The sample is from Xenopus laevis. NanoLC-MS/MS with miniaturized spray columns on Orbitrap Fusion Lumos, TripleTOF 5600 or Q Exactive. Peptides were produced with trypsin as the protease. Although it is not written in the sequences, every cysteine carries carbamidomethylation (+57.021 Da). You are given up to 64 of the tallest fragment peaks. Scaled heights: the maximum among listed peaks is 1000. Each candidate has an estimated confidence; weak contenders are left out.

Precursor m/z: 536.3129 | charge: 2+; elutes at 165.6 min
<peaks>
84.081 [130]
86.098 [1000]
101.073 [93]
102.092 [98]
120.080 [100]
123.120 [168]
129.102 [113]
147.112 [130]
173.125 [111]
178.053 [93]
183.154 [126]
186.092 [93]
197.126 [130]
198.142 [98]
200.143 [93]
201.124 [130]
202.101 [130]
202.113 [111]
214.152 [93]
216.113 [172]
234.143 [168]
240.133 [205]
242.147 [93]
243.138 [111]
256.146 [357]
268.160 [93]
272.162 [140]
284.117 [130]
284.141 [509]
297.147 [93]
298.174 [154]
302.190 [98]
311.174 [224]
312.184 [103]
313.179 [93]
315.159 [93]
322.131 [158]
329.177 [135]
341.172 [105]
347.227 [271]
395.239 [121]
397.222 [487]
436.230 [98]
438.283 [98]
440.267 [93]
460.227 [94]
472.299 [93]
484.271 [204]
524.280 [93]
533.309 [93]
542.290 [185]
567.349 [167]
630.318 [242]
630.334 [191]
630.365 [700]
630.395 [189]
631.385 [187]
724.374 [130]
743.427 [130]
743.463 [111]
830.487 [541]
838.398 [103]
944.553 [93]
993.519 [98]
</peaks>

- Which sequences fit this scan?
  GALSIPWLSK
How sure: fairly high, 90%
Other possibilities: none

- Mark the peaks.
  84.081,immonium K-NH3
86.098,immonium L/I
101.073,a2
129.102,y1-H2O
147.112,y1
214.152,a3
234.143,y2
242.147,b3
272.162,internal-ALS
298.174,internal-SIP
311.174,b4-H2O
329.177,b4
347.227,y3
397.222,internal-IPW
472.299,y8^2
533.309,y4
630.365,y5
743.463,y6
830.487,y7